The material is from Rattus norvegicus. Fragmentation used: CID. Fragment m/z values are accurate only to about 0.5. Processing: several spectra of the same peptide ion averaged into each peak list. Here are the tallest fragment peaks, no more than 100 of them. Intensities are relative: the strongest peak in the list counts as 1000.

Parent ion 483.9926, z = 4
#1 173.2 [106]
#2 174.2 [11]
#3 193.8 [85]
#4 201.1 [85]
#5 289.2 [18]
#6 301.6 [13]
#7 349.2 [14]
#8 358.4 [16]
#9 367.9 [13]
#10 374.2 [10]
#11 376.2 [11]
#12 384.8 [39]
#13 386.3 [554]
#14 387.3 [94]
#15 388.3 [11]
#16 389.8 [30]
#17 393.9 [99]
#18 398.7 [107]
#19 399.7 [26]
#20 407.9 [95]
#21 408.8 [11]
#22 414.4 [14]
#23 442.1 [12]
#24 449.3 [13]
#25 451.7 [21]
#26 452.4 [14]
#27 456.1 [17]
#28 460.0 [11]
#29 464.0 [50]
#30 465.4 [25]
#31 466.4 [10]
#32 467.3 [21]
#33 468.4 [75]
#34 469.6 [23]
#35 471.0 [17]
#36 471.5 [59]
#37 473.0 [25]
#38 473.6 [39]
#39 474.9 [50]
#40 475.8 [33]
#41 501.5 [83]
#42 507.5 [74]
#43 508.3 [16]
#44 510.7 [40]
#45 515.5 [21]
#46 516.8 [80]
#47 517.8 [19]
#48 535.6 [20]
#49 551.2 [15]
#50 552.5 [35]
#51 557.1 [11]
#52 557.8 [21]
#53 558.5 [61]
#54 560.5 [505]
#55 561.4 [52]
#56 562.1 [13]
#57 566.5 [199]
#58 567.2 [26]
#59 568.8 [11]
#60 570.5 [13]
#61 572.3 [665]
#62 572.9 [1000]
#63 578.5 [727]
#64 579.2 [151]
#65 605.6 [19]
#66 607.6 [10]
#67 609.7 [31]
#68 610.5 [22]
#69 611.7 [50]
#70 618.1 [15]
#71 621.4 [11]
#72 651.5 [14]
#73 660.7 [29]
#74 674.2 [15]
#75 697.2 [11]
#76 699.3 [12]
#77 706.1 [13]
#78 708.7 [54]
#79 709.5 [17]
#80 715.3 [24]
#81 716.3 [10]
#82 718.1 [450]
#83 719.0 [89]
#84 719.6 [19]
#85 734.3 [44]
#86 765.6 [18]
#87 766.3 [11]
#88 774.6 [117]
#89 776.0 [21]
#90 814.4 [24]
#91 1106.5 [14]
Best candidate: TVEHM(ox)TVYEKEAIPNR (prob. 0.99)
Elemental formula: C83H133N23O28S
Matched intensity: 43%
Taxon: Rattus norvegicus
Order not fixed by the main ion series: T1-V2, E3-H4, Y8-A12, P14-R16
Explained peaks: {"386.3": "y3", "193.8": "y3(2+)", "560.5": "y9(2+)", "660.7": "y11(2+)", "578.5": "y14(3+)", "201.1": "b2", "467.3": "b4", "715.3": "b6", "814.4": "b7", "407.9": "b7(2+)", "718.1": "b12(2+)", "774.6": "b13(2+)", "398.7": "b7-18(2+)", "173.2": "a2", "387.3": "y3 isotope", "716.3": "b6 isotope"}